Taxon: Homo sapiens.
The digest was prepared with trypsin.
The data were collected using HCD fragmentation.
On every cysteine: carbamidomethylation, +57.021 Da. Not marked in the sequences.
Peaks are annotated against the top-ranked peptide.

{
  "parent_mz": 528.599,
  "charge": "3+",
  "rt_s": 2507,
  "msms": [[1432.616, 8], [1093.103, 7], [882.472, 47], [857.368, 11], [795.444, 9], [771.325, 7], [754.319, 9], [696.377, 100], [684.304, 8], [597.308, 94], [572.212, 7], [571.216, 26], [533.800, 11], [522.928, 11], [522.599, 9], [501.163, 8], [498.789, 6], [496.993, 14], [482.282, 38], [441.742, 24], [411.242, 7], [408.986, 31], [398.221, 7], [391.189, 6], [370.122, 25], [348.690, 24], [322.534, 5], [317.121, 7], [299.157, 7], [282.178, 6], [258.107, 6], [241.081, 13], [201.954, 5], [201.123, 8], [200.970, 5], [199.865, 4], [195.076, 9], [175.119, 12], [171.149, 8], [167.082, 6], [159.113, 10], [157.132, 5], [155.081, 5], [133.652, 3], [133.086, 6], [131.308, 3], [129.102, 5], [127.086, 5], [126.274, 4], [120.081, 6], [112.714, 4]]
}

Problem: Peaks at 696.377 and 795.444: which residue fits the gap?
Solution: A difference of 99.067 is observed; it matches valine (V), residue mass 99.068.

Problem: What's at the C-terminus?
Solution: Arginine, symbol R.

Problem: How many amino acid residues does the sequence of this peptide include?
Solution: Peptide length = 14 residues.

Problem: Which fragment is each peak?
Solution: {"y1 +R": 175.12, "y3 +HV": 411.24, "y4 +A": 482.28, "y5 +D": 597.31, "y5++": 299.16, "y6 +V": 696.38, "y6++": 348.69, "y7 +V": 795.44, "y7++": 398.22, "y8 +S": 882.47, "y8++": 441.74, "y10++ +AL": 533.80, "b2 +QE": 258.11, "b2-NH3": 241.08, "b3-NH3": 370.12, "b4-NH3": 501.16, "b5-H2O": 571.22, "b6-H2O": 684.30, "b7-H2O": 771.33, "parent-H2O+++": 522.60, "parent-NH3+++": 522.93, "internal-LS": 201.12}

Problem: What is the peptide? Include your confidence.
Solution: QEEMALSVVDAHVR - very high

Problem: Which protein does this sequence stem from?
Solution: E3 ubiquitin-protein ligase TRIM23 (TRIM23, P36406), residues 302 to 315.

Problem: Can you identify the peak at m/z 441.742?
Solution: The peak at m/z 441.742 comes from y8++, that is, the last 8 residues (SVVDAHVR), charge 2+.

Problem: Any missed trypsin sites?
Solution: Count: 0.